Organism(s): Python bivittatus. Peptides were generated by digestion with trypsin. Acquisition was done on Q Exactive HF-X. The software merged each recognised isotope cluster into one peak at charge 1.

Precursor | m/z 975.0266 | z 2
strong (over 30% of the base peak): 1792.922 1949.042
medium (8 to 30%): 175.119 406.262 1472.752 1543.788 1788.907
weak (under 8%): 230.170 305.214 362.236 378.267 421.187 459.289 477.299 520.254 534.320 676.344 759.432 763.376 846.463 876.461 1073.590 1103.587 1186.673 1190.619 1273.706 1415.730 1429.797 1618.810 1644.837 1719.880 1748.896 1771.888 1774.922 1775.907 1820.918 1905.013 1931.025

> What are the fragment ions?
y1: 175.119
y3: 421.187
y4: 520.254
y6: 676.344
y7: 763.376
y8: 876.461
y10: 1103.587
y11: 1190.619
y13: 1415.730
y14: 1472.752
y15: 1543.788
b1: 406.262
b2: 477.299
b3: 534.320
b5: 759.432
b6: 846.463
b8: 1073.590
b9: 1186.673
b10: 1273.706
b12: 1429.797
b15: 1774.922
b2-H2O: 459.289
a1: 378.267
prec: 1949.042
whole tag: 305.214

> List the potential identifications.
1) (tmtpro)-TAGPQSQVLSGVVMDR, almost certain